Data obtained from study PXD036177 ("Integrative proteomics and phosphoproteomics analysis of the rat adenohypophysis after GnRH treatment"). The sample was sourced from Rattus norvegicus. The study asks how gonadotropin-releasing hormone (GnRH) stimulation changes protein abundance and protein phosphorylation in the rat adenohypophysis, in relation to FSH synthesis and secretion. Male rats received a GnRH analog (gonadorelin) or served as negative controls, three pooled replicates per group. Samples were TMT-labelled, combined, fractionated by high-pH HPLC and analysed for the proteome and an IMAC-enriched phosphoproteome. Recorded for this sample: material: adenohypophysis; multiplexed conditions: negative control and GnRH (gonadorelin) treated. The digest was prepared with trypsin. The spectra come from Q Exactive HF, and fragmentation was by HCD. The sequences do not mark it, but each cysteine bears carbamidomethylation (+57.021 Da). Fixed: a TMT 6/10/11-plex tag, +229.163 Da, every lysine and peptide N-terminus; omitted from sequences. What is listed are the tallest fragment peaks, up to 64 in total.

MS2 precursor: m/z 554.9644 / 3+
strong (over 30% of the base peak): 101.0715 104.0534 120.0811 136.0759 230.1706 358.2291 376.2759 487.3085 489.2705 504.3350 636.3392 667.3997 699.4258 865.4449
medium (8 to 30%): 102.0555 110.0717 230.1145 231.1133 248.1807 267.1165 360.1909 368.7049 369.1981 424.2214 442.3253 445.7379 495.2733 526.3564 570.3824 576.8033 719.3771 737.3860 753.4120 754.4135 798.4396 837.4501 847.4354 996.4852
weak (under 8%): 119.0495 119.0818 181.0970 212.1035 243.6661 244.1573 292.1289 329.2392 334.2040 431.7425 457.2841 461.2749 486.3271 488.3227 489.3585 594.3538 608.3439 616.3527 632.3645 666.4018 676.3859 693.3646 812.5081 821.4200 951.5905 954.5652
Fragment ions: 101.0715 is imm. Q, 104.0534 is imm. M, 120.0811 is imm. F, 136.0759 is imm. Y, 212.1035 is internal-TQ-H2O, 230.1145 is internal-TQ, 230.1706 is whole tag, 244.1573 is y2-NH3++, 292.1289 is internal-YQ, 334.2040 is y3++, 358.2291 is b1, 376.2759 is y1, 461.2749 is a2, 486.3271 is y2-H2O, 487.3085 is y2-NH3, 489.2705 is b2, 504.3350 is y2, 608.3439 is a3, 636.3392 is b3, 667.3997 is y3, 719.3771 is b4-H2O, 737.3860 is b4, 798.4396 is y4, 837.4501 is a5, 847.4354 is b5-H2O, 865.4449 is b5, 996.4852 is b6
Top candidate: QMFTQMYQK, probability 0.99
Modifications: only the fixed ones; Calculated mass: 1661.8675 Da; Explained intensity: 73%; Cleavages seen: 8 of 8; Protein: Annexin (Anxa7, F7F6D1); Residues: 465-473; Taxon: Rattus norvegicus; Measured neutral mass: 1661.871 Da; Stretches of unproven order: none